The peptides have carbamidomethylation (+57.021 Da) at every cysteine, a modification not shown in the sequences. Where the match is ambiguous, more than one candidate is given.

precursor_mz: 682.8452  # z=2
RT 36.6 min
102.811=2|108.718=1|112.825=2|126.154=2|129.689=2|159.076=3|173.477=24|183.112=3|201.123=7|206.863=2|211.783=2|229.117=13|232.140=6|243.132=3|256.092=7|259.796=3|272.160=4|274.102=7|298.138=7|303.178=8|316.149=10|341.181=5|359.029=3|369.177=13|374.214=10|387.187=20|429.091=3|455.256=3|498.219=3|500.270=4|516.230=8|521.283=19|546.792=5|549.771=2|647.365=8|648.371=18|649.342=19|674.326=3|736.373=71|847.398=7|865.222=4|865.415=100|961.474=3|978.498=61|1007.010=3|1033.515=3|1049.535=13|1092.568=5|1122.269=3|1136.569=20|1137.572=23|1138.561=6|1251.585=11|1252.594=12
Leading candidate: IDSALESQFAAGR, very high, 99%
Modifications: none
Share of listed intensity explained: 79%
Bond coverage: 11 of 12
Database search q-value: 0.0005
Neutral mass: 1363.676 Da
Order not shown by the fragments: G12-R13
Assignments:
102.811=2 [n/a]|108.718=1 [n/a]|112.825=2 [n/a]|126.154=2 [n/a]|129.689=2 [n/a]|159.076=3 [internal-SA]|173.477=24 [n/a]|183.112=3 [n/a]|201.123=7 [a2]|206.863=2 [n/a]|211.783=2 [n/a]|229.117=13 [b2]|232.140=6 [y2]|243.132=3 [internal-LE]|256.092=7 [internal-DSA-H2O]|259.796=3 [n/a]|272.160=4 [internal-SAL]|274.102=7 [internal-DSA]|298.138=7 [b3-H2O]|303.178=8 [y3]|316.149=10 [b3]|341.181=5 [n/a]|359.029=3 [n/a]|369.177=13 [b4-H2O]|374.214=10 [y4]|387.187=20 [b4]|429.091=3 [n/a]|455.256=3 [n/a]|498.219=3 [n/a]|500.270=4 [b5]|516.230=8 [n/a]|521.283=19 [y5]|546.792=5 [n/a]|549.771=2 [n/a]|647.365=8 [n/a]|648.371=18 [n/a]|649.342=19 [y6]|674.326=3 [precursor-NH3 2+]|736.373=71 [y7]|847.398=7 [y8-H2O]|865.222=4 [n/a]|865.415=100 [y8]|961.474=3 [y9-NH3]|978.498=61 [y9]|1007.010=3 [n/a]|1033.515=3 [n/a]|1049.535=13 [y10]|1092.568=5 [n/a]|1122.269=3 [n/a]|1136.569=20 [y11]|1137.572=23 [y11 isotope]|1138.561=6 [n/a]|1251.585=11 [y12]|1252.594=12 [y12 isotope]

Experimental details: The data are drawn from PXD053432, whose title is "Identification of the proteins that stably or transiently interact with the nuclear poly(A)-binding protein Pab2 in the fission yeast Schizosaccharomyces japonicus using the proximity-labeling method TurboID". The sample is from Schizosaccharomyces japonicus. The peptides result from digestion with trypsin. Setup: Orbitrap Fusion, HCD.